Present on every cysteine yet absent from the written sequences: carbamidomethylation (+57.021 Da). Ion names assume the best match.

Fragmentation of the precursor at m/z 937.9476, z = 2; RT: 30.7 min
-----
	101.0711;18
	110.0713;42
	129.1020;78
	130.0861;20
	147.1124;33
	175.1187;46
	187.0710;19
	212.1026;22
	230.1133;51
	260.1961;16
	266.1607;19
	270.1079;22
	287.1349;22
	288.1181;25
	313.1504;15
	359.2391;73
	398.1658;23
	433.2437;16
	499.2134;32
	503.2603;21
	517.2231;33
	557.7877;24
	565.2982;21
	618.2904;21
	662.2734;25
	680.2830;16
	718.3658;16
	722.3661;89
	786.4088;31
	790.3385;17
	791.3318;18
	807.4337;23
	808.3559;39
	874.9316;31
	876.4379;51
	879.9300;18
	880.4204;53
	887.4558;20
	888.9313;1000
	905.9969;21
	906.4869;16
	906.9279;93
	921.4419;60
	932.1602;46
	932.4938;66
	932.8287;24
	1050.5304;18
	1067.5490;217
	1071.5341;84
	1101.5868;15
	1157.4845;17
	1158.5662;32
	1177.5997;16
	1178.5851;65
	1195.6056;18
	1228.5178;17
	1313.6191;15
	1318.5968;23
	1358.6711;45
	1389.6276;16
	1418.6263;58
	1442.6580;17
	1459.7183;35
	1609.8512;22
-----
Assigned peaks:
175.1187 → y1 +R
718.3658 → y7
1071.5341 → y11
1158.5662 → y12 +S
1318.5968 → y13 +C
1389.6276 → y14 +A
1313.6191 → b14
101.0711 → Q immonium
Rank 1: VLDGTACSPGAQGVCVAGR - 0.90
Mods: only the fixed ones | Bond coverage: 7 of 18 | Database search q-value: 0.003 | Taxon: Homo sapiens | Stretches of unproven order: V1-T5, P9-Q12, G13-V14, C15-G18

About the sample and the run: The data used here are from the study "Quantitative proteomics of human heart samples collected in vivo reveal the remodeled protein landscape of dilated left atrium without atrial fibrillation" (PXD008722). Sample from Homo sapiens. Sample details: material: right atrium biopsy; clinical group: mitral valve regurgitation; fraction: 12. The protein sample was treated with trypsin for digestion. The instrument was Q Exactive, and the fragmentation method was HCD.